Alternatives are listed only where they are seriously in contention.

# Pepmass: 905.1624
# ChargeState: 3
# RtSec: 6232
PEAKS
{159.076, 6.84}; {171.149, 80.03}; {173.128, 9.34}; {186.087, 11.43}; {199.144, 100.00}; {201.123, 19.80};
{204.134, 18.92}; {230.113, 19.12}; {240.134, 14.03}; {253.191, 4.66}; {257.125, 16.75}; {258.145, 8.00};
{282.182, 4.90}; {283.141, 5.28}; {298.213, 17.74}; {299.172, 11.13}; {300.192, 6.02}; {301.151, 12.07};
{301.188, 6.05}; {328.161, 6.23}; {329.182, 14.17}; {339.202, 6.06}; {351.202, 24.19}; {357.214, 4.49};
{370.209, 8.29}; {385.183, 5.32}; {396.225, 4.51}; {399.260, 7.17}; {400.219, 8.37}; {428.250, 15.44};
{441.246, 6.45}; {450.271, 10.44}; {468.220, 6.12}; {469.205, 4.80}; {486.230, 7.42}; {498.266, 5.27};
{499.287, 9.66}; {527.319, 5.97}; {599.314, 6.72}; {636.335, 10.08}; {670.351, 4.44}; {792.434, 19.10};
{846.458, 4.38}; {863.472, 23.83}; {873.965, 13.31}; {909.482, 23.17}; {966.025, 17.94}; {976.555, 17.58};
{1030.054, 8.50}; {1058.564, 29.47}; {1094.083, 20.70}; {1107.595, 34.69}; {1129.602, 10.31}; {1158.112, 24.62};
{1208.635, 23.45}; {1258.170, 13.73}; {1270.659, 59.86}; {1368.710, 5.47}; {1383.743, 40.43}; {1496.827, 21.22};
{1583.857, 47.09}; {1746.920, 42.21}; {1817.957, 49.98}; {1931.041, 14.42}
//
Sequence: VVVTGAAGQIAYSLLYMIARGEVFGK
Probability correct: 99%
Modified residues: none
Elemental formula: C125H201N31O34S
Monoisotopic mass: 2712.4673 Da
Mass error: -0.7 ppm
Intensity explained: 90%
From protein: Malate dehydrogenase (Mdh1, Q8MQS7)
Neutral mass: 2712.465 Da
Order taken from the database: G21-E22, G25-K26
Explained peaks:
| m/z | ion |
|---|---|
| 199.144 | b2 |
| 171.149 | a2 |
| 1270.659 | y11 |
| 1817.957 | y16 |
| 1583.857 | y14 |
| 1746.920 | y15 |
| 1383.743 | y12 |
| 1107.595 | y10 |
| 1058.564 | y19^2 |
| 1158.112 | y22^2 |
| 351.202 | y3 |
| 863.472 | y8 |
| 1208.635 | y23^2 |
| 909.482 | y16^2 |
| 1496.827 | y13 |
| 1094.083 | y20^2 |
| 201.123 | int VT |
| 230.113 | int TGA |
| 792.434 | y7 |
| 204.134 | y2 |
| 966.025 | y17^2 |
| 298.213 | b3 |
| 976.555 | y9 |
| 257.125 | int AGQ |
| 1931.041 | y17 |
| 329.182 | int VTGA |
| 240.134 | int VTG-H2O |
| 1258.170 | y24^2 |
| 873.965 | y15^2 |
| 301.151 | int TGAA |
| 186.087 | int GQ |
| 299.172 | int GQI |
| 450.271 | y4 |
| 1129.602 | y21^2 |
| 636.335 | y6 |
| 173.128 | int VT-CO |
| 1030.054 | y18^2 |
| 370.209 | int AGQI |
| 258.145 | int VTG |
| 399.260 | b4 |
| 159.076 | int TG |
| 328.161 | int AAGQ |
| 300.192 | int VVT |
| 527.319 | b6 |
| 282.182 | int VVT-H2O |
| 357.214 | int VVTG |

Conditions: Sample origin: Drosophila melanogaster. Sample details: material: ovary; genotype: transgenic Zucchini-TurboID; treatment: bait: Zucchini-TurboID; extract: streptavidin-enriched biotinylated peptides. The digest was prepared with trypsin. The measurements used Orbitrap Eclipse as the mass spectrometer and HCD for fragmentation.